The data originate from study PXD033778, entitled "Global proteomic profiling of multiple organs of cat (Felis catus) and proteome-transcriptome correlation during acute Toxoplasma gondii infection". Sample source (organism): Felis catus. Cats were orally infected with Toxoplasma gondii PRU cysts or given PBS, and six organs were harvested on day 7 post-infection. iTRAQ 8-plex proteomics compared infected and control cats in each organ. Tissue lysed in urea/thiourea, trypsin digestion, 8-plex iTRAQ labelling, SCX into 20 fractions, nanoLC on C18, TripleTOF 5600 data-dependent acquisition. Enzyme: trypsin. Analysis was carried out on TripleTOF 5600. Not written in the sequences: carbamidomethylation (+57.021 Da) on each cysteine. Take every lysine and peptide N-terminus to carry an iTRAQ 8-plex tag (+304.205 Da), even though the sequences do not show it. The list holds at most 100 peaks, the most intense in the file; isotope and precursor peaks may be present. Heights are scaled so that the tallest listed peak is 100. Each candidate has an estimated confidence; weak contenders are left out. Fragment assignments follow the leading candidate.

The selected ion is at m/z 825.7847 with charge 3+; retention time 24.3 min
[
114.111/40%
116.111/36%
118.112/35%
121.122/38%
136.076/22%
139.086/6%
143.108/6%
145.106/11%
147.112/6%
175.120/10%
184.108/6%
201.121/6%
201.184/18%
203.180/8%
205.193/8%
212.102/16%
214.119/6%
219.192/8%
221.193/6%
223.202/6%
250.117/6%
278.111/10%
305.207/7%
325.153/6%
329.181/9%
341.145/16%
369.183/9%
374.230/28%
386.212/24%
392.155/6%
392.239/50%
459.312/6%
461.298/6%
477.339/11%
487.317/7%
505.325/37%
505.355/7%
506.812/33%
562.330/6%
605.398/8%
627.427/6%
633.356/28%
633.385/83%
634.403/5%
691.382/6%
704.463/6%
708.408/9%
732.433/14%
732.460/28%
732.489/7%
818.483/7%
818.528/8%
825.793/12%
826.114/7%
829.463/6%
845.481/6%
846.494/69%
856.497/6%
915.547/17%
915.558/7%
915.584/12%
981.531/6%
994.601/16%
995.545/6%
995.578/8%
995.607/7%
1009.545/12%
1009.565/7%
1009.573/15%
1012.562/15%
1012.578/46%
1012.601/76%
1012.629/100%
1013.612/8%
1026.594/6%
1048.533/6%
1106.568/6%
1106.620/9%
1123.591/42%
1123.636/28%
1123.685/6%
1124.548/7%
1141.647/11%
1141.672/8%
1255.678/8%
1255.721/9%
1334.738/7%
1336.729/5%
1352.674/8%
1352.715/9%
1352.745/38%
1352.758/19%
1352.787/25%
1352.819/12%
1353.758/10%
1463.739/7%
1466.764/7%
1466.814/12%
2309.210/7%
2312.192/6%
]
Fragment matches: 175.120: y(1) +R, 386.212: y(3) +PN, 818.528: y(4) +K, 915.558: y(5) +P, 1012.629: y(6) +P, 506.812: y(6)++, 1141.672: y(7) +E, 1255.721: y(8) +N, 1352.758: y(9) +P, 1466.814: y(10) +N, 392.239: b(1) +S, 505.325: b(2) +I, 633.385: b(3) +Q, 732.460: b(4) +V, 846.494: b(5) +N, 1009.565: b(6) +Y, 1123.591: b(7) +N, 1463.739: b(10) +PNE, 369.183: y(3)-NH3, 995.578: y(6)-NH3, 1123.636: y(7)-H2O, 562.330: y(7)-H2O++, 1334.738: y(9)-H2O, 487.317: b(2)-H2O, 829.463: b(5)-NH3, 1106.568: b(7)-NH3, 477.339: a(2), 605.398: a(3), 704.463: a(4), 825.793: p+++, 184.108: int(NP-CO), 212.102: int(NP), 214.119: int(VN), 250.117: int(NY-CO), 278.111: int(NY), 341.145: int(PNE), 392.155: int(NYN), 136.076: immonium Y, 114.111: tag reporter, 116.111: tag reporter, 118.112: tag reporter, 121.122: tag reporter, 1353.758: y(9) isotope
Candidate peptides:
#1 SIQVNYNPNEPPKPNR: secure
Molecular formula: C95[13C]14H175N31[15N]2O32; Calculated monoisotopic mass: 2474.3491 Da; Precursor mass error: -6.8 ppm; Cleavages seen: 14 of 15; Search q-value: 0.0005; Order not shown by the fragments: P14-N15